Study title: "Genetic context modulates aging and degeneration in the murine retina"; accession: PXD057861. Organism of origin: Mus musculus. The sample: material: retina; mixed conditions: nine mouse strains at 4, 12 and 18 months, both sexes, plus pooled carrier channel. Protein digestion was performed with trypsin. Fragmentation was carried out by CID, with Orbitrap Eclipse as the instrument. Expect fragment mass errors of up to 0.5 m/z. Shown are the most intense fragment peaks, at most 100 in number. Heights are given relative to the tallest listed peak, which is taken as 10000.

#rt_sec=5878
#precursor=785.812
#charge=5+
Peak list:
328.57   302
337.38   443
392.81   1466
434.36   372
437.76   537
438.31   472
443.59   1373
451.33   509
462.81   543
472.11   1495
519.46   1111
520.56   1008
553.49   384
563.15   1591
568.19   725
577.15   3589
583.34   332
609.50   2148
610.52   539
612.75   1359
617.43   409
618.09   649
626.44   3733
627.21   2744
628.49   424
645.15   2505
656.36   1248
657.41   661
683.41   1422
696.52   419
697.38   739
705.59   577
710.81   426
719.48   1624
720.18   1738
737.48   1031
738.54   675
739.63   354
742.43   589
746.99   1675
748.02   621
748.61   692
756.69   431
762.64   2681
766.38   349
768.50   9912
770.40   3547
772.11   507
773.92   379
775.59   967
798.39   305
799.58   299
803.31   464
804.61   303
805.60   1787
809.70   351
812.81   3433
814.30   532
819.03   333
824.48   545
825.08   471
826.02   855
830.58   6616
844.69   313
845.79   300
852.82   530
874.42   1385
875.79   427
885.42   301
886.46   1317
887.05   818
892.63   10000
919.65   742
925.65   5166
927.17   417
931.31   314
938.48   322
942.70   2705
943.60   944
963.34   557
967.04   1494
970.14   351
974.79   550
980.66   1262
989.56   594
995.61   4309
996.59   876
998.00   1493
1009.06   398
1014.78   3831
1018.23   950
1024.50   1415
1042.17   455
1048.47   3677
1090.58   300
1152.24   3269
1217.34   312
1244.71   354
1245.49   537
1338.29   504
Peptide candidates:
- [+304.2071]-VDHQTGPIVWGEPGTN[+0.9840]GQHAFYQLIHQGTK[+304.2071], probability 30%
- [+304.2071]-VDHQTGPIVWGEPGTNGQ[+0.9840]HAFYQLIHQGTK[+304.2071], probability 25%
- [+304.2071]-VDHQTGPIVWGEPGTNGQHAFYQLIHQ[+0.9840]GTK[+304.2071], probability 20%
- [+304.2071]-VDHQTGPIVWGEPGTNGQHAFYQ[+0.9840]LIHQGTK[+304.2071], probability 15%
From protein: Glucose-6-phosphate isomerase (Gpi, P06745)
Location: 371-400
Species: Mus musculus
Neutral mass: 3924.024 Da
Fragment assignments, taking the likeliest candidate:
b4²⁺	392.81
b5²⁺	443.59
y1	451.33
b6²⁺	472.11
b2	519.46
b8²⁺	577.15
y3	609.50
y3 13C	610.52
b9²⁺	626.44
a3	628.49
b3	656.36
b3 13C	657.41
y15³⁺	683.41
b10²⁺ or y4-H2O	719.48
y4	737.48
y18³⁺	768.50
y10²⁺	770.40
b12²⁺	812.81
y20³⁺	830.58
y5 or y12²⁺	874.42
b5	885.42
b6 or b23³⁺	942.70
y24³⁺	995.61
b25³⁺	1018.23
y15²⁺	1024.50
y20²⁺	1244.71